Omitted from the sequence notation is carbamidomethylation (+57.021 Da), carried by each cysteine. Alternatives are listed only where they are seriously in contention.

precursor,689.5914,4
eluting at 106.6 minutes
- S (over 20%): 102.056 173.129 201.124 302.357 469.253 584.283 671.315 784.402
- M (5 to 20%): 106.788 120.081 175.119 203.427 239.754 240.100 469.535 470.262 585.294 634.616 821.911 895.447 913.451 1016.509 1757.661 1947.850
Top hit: SLEQDKLSDKEQQLEAELSDFFR
Estimated probability: 0.90
Mods: none
Chemical formula: C119H187N31O44
Share of listed intensity explained: 75%
Bonds covered: 9 of 22
Taxon: Saccharomyces cerevisiae
Observed mass: 2754.336 Da
Order not fixed by the main ion series: S1-L2, E3-D9, K10-L14, E15-A16
Ion assignments: 102.056 imm. E, 120.081 imm. F, 173.129 a_2, 175.119 y_1, 201.124 b_2, 469.253 y_3, 584.283 y_4, 671.315 y_5, 784.402 y_6, 821.911 b_14^2, 895.447 y_7-H2O, 913.451 y_7, 1016.509 b_9

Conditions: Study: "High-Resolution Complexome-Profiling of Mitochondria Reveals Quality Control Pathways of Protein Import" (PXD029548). This sample is of Saccharomyces cerevisiae origin. Sample details: material: isolated mitochondria; extract: digitonin-solubilised protein complexes, blue native gel slice; fraction: gel slice 113. Digest: trypsin. Acquisition instrument: Orbitrap Exploris 480.